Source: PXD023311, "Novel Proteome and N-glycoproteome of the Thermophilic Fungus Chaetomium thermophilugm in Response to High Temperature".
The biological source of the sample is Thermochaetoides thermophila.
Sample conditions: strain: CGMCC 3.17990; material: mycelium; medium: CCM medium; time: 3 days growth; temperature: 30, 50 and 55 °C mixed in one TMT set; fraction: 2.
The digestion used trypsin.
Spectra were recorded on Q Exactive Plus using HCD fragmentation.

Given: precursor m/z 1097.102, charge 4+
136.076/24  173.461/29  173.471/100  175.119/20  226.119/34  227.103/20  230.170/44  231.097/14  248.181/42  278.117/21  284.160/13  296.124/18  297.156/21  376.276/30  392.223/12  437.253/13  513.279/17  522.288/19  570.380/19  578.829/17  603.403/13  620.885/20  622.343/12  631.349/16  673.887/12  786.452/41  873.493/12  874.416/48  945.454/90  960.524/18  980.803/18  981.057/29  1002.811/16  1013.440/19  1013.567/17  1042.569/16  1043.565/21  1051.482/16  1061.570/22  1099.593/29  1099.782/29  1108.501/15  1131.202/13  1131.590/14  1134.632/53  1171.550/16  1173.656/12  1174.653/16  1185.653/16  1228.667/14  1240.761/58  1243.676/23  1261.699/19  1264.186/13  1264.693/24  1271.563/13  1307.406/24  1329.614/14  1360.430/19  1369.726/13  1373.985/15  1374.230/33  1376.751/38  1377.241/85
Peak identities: y1 175.119, y9 1240.761, y9^2 620.885, y19^2 1134.632, y21^2 1228.667, y22^2 1264.186, y24^2 1376.751, b3 570.380, b5 786.452, b6 873.493, b7 960.524, b8 1061.570, b9 1174.653, b10 1261.699, b8-H2O 1043.565, b10-H2O 1243.676, internal-PQA 297.156, whole tag 230.170, y22^2 isotope 1264.693, y24^2 isotope 1377.241
ID: (tmt)-LVQTN(deam)SSTISISATPQASTPTSSQQQATVPK(tmt)PLSQSVR
Estimated confidence: highly likely
PTMs: a TMT 6/10/11-plex tag on the N-terminus, deamidation on N5 and a TMT 6/10/11-plex tag on K31; Molecular formula: C181[13C]8H320N50[15N]2O66; Explained intensity: 36%; Backbone bonds with an ion: 13 of 37; Organism: Chaetomium thermophilum